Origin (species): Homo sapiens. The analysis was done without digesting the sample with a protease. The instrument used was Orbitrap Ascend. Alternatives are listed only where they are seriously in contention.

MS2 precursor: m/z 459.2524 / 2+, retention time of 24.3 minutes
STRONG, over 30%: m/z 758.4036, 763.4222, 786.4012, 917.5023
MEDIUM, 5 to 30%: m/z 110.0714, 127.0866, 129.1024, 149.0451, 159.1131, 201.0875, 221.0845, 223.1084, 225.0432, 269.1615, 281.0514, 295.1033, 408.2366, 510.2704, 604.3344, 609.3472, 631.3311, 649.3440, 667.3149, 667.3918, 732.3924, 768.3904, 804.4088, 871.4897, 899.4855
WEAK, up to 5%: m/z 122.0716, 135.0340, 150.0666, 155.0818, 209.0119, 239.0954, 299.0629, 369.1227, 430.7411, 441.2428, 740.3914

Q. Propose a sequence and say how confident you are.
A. GPPRPGSHL (0.99)

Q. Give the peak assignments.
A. 269.1615 y2 +HL, 510.2704 y5 +PGS, 763.4222 y7 +PR, 430.7411 y8^2 +P, 155.0818 b2 +GP, 408.2366 b4 +PR, 649.3440 b7 +PGS, 786.4012 b8 +H, 631.3311 b7-H2O, 768.3904 b8-H2O, 127.0866 a2, 758.4036 a8, 917.5023 precursor, 110.0714 immonium H

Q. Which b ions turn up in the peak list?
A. b2, b4, b7 and b8.

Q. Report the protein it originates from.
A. Phagosome assembly factor 1 (PHAF1, Q9BSU1), residues 408 to 416.

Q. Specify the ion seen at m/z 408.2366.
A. Peak at m/z 408.2366, assigned b4: the first 4 residues (GPPR), charge 1+.

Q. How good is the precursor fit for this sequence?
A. That is an error of +2.6 ppm, since the calculated m/z is 459.2512.